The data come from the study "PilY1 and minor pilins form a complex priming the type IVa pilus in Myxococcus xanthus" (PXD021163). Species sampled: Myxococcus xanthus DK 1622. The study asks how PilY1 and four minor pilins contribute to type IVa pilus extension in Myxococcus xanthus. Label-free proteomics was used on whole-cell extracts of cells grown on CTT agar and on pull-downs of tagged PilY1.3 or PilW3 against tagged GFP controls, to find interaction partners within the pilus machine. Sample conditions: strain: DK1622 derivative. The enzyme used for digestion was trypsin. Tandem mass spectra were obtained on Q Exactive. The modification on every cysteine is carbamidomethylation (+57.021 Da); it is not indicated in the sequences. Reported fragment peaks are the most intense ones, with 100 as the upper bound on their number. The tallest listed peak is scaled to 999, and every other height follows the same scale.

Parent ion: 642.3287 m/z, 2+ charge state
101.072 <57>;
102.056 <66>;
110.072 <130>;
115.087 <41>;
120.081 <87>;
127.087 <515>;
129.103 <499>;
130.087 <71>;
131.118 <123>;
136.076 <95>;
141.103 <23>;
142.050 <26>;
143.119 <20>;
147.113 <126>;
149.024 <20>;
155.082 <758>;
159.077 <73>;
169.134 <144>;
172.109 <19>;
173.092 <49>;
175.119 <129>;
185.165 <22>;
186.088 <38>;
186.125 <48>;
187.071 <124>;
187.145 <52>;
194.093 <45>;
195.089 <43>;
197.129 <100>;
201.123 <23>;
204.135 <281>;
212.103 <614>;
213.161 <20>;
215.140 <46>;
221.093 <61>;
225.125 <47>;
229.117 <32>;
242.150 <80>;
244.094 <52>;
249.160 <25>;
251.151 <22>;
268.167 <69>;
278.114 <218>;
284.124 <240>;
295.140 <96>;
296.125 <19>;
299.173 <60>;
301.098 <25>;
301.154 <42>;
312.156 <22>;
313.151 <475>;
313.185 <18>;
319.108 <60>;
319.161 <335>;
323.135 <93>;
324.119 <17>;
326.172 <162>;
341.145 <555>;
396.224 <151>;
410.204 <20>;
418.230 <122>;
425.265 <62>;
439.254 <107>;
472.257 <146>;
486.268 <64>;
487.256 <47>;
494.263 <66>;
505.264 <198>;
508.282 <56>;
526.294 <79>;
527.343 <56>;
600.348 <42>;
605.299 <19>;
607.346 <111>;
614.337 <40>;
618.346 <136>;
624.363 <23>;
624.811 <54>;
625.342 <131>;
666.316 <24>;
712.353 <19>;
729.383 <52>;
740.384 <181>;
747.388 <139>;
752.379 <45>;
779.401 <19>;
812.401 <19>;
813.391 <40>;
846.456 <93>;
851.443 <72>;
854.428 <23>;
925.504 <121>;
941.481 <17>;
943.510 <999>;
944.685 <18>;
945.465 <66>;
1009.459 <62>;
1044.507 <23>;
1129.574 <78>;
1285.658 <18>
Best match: GPGEPVELSVN[+0.9840]GK (confidence 99%)
Mods: deamidation on N11
Share of listed intensity explained: 68%
Bond coverage: 11 of 12
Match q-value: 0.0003
Source protein: Flagellar motor switch protein FliM (MXAN_2445, Q1D9K8)
Organism: Myxococcus xanthus
Residues the ladder does not order: G1-P2
Annotation:
ion	m/z
Imm-E	102.056
a(2)	127.087
y(1)-H2O	129.103
y(1)-NH3	130.087
y(1)	147.113
b(2)	155.082
int GE-CO	159.077
int PV-CO	169.134
y(2)-H2O	186.125
int GE	187.071
b(3)-H2O	194.093
int PV	197.129
int LS	201.123
y(2)	204.135
b(3)	212.103
int VE	229.117
int PGE	284.124
a(4)	313.151
y(3)	319.161
b(4)-H2O	323.135
int EPV	326.172
b(4)	341.145
y(4)	418.230
int PVEL	439.254
y(9) 2+	472.257
y(5)-H2O	487.256
y(5)	505.264
y(12)-NH3 2+	605.299
y(6)	618.346
b(7)	666.316
y(7)-H2O	729.383
y(7)	747.388
b(8)	779.401
y(8)	846.456
y(9)-H2O	925.504
y(9)	943.510
y(11)	1129.574